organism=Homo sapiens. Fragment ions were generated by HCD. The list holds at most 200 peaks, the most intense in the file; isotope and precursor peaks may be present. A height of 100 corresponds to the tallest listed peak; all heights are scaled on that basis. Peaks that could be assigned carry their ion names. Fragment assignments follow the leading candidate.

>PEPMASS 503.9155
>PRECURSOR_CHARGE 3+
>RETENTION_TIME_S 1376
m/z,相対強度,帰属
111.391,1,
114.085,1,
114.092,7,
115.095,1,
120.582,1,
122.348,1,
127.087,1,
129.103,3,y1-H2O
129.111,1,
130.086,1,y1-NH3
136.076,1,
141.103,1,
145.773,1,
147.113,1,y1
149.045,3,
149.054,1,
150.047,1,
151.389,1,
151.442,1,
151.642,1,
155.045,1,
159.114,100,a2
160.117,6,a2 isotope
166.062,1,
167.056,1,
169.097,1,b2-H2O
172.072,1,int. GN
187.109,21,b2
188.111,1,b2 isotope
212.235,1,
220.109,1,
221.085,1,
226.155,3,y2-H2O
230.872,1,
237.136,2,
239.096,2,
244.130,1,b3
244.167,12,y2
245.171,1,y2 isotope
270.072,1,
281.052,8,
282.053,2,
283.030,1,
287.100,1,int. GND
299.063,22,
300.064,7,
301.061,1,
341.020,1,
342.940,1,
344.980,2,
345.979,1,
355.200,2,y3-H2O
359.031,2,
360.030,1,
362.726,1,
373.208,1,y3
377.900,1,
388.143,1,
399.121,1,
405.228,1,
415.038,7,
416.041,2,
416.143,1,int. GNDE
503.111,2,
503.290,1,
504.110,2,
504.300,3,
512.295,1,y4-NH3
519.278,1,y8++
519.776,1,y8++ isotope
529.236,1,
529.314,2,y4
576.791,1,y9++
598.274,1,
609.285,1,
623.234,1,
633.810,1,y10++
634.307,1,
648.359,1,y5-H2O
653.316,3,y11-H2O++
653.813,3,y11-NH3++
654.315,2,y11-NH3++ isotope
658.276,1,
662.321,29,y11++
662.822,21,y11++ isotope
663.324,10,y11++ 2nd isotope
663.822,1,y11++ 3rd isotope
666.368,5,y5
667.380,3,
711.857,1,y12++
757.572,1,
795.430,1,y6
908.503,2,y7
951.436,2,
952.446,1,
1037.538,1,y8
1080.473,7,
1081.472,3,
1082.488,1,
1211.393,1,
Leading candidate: SVGNDELEHREPK
Probability: 99%
Alternative assignments: n/a
Modifications: none
Elemental formula: C62H100N20O24
Calculated monoisotopic mass: 1508.7219 Da
Cleavages seen: 12 of 12
From protein: Sterile alpha motif domain-containing protein 15 (SAMD15, Q9P1V8)
Taxon: Homo sapiens
Neutral mass: 1508.725 Da
Residues the ladder does not order: none